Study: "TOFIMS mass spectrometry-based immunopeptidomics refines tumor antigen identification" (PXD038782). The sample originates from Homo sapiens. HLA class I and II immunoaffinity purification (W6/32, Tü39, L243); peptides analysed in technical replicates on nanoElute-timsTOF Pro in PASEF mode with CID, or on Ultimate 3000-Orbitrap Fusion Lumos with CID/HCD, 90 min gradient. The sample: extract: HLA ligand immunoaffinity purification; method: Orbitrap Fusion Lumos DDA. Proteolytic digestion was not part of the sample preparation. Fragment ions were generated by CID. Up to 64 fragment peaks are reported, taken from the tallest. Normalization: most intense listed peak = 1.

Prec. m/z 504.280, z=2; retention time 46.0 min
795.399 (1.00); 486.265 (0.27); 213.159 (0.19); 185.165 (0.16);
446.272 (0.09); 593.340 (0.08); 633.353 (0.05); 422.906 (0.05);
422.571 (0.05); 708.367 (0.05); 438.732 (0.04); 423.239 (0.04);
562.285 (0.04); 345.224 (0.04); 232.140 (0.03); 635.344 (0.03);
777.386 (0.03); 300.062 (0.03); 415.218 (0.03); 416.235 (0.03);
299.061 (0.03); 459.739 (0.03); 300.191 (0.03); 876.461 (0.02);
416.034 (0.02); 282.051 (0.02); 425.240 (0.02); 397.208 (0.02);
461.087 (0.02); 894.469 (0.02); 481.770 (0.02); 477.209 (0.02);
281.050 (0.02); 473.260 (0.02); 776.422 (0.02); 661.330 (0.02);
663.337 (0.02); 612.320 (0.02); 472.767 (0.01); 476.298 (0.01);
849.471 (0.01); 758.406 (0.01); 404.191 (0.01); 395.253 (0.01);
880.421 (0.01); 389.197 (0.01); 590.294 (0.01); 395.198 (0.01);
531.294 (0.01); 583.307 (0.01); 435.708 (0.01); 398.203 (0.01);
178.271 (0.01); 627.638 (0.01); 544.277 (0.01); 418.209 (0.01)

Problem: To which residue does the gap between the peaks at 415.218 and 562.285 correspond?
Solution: The difference is 147.067, which corresponds to phenylalanine (F), residue mass 147.068.

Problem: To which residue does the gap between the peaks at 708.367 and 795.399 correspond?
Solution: Observed 87.032, residue mass 87.032, matched to serine (S).

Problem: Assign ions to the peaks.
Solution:
ion	m/z
a2+	185.17
b2+	213.16
y2+	232.14
b3+	300.19
y3+	345.22
y7-H2O++	389.20
b4-H2O+	397.21
y7++	398.20
b4+	415.22
y8-H2O++	438.73
y4+	446.27
b5-H2O+	544.28
b5+	562.29
y5+	593.34
a6+	635.34
b6+	663.34
y6+	708.37
b7-H2O+	758.41
b7+	776.42
y7-H2O+	777.39
y7+	795.40
y8-H2O+	876.46
y8+	894.47

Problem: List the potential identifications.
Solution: IVSDFTIGR (0.99)

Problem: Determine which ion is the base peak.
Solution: What appears at m/z 795.399 is y7+, namely the last 7 residues (SDFTIGR), charge 1+.

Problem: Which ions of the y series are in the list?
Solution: y2, y3, y4, y5, y6, y7 and y8.

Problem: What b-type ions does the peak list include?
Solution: b2, b3, b4, b5, b6 and b7.

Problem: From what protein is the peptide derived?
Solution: Nuclear pore complex protein Nup98-Nup96 (NUP98, P52948), residues 761 to 769.